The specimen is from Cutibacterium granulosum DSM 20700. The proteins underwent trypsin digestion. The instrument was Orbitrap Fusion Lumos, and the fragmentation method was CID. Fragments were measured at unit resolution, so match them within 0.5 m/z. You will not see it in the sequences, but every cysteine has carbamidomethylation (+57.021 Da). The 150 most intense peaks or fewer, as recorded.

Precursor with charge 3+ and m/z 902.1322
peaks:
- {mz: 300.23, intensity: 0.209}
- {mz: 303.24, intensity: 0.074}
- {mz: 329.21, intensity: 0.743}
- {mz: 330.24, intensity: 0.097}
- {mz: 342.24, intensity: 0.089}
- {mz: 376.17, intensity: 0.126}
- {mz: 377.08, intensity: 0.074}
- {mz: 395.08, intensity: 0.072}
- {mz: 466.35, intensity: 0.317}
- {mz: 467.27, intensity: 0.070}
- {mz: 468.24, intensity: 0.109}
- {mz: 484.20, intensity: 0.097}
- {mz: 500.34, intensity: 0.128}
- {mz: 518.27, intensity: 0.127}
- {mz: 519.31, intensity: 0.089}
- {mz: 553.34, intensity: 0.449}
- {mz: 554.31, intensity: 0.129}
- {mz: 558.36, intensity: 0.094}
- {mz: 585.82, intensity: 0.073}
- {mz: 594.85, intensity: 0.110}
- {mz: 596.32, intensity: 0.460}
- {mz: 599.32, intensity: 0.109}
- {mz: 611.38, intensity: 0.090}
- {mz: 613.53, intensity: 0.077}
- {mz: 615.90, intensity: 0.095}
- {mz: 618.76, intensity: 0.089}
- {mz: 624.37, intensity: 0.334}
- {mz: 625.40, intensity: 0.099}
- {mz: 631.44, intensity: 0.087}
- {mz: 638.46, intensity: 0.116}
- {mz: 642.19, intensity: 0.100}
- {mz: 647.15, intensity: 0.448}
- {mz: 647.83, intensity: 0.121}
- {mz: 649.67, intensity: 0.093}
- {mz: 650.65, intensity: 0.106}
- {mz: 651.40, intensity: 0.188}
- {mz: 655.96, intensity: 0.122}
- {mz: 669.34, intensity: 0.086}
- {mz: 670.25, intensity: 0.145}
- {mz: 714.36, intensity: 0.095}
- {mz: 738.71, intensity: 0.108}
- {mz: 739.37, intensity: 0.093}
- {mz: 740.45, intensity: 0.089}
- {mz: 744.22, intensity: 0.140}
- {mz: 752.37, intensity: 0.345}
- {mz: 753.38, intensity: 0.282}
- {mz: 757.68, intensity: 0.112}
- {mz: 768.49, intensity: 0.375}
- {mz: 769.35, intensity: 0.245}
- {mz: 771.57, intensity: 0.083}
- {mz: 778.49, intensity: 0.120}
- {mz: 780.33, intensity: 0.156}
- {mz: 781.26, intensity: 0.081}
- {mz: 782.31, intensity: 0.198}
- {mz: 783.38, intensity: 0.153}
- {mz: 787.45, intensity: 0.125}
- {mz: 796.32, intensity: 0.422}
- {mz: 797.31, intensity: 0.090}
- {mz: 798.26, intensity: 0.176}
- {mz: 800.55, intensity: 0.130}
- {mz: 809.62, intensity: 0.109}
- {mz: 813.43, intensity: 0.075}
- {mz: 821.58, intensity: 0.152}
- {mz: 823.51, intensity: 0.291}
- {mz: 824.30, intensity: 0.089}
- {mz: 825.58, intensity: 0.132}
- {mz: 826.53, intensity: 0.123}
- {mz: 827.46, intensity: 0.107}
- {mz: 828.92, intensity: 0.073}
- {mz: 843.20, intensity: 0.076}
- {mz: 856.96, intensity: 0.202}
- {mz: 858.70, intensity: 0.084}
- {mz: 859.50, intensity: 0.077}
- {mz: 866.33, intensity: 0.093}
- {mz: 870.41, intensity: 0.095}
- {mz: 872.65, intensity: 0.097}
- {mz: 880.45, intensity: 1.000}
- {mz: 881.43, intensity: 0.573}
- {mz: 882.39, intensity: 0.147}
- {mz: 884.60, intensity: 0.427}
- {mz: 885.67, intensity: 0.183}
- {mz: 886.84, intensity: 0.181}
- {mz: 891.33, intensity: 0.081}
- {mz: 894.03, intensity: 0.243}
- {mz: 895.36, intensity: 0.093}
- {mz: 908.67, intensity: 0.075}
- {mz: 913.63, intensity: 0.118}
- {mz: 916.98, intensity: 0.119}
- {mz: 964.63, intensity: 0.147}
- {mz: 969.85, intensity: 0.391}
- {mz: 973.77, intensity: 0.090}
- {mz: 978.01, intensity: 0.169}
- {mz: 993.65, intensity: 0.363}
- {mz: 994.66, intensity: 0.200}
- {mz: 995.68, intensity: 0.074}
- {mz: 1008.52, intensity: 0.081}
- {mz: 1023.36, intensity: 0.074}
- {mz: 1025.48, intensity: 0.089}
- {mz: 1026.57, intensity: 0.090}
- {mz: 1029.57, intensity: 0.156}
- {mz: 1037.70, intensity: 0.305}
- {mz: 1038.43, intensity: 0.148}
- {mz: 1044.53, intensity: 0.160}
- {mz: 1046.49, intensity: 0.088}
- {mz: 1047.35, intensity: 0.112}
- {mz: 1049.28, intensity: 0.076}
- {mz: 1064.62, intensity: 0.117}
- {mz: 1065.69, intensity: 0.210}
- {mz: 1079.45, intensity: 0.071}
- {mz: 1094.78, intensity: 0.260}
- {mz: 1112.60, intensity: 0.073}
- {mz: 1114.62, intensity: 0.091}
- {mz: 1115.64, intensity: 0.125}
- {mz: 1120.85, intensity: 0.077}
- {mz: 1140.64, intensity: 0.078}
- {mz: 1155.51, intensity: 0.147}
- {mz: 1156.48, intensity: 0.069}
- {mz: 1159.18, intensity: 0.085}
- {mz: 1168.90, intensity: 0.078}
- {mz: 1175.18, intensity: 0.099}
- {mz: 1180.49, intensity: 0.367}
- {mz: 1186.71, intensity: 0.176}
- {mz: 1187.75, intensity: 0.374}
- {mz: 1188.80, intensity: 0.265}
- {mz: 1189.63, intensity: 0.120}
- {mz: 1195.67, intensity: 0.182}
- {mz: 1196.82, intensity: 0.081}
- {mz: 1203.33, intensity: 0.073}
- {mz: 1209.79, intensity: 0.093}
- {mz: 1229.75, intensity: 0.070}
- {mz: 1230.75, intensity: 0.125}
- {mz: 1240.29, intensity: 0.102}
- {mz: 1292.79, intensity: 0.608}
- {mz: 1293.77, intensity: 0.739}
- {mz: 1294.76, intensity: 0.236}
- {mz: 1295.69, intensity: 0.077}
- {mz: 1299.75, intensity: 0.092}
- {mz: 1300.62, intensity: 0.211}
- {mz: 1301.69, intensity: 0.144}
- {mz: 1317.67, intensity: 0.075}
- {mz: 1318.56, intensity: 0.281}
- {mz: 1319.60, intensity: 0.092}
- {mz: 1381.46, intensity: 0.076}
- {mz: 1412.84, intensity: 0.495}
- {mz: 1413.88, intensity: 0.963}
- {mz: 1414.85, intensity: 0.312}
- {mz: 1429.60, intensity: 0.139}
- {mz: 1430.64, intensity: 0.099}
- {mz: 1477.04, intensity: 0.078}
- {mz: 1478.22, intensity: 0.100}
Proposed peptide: LIGSFLHGSMANALPMALGAQASHPGR
Reliability: 0.99
Modifications: none | Error: +0.4 ppm | Explained intensity: 35% | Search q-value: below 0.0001 | Observed mass: 2703.375 Da
Interpreted peaks: 329.21 is y_3; 466.35 is y_4; 467.27 is y_4 iso1; 500.34 is b_5-18; 518.27 is b_5; 553.34 is y_5; 554.31 is y_5 iso1; 613.53 is b_6-18; 624.37 is y_6; 625.40 is y_6 iso1; 631.44 is b_6; 647.15 is y_13^2; 650.65 is b_13^2; 752.37 is y_7; 768.49 is b_7; 796.32 is y_16^2; 823.51 is y_8; 825.58 is b_8; 880.45 is y_9; 881.43 is y_9 iso1; 884.60 is a_9; 993.65 is y_10; 994.66 is y_10 iso1; 1037.70 is y_21^2; 1064.62 is y_11; 1114.62 is b_11; 1195.67 is y_12; 1196.82 is y_12 iso1; 1292.79 is y_13; 1299.75 is b_13; 1412.84 is b_14